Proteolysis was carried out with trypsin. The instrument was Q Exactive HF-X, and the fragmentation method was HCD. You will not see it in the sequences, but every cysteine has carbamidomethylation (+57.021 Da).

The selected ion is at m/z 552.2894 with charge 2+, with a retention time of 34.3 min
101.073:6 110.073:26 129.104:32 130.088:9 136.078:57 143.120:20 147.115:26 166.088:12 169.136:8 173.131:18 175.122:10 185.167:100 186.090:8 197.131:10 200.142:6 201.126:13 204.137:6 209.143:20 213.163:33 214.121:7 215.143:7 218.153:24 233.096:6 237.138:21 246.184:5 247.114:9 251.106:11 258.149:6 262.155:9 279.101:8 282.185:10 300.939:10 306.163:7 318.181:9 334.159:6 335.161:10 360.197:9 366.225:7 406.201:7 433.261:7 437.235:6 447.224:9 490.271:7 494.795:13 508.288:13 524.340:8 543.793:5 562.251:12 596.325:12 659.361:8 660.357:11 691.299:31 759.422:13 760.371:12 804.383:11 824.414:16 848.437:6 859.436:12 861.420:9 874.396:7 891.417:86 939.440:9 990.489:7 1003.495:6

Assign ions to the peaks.
147.115 (y1+ +K); 204.137 (y2+ +G); 318.181 (y3+ +N); 447.224 (y4+ +E); 562.251 (y5+ +D); 691.299 (y6+ +E); 804.383 (y7+ +I); 891.417 (y8+ +S); 990.489 (y9+ +V); 213.163 (b2+ +LV); 129.104 (y1-H2O+); 130.088 (y1-NH3+); 874.396 (y8-NH3+); 282.185 (b3-H2O+); 185.167 (a2+)

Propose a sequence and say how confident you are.
LVSIEDENGK, probability 0.99

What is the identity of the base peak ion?
The signal at m/z 185.167 is annotated a2+: the first 2 residues (LV), charge 1+, minus CO.

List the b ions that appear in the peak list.
b2.

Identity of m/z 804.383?
What appears at m/z 804.383 is y7+, namely the last 7 residues (IEDENGK), charge 1+.

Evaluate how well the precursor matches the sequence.
m/z calculated: 552.2826. Resulting error: +12.3 ppm.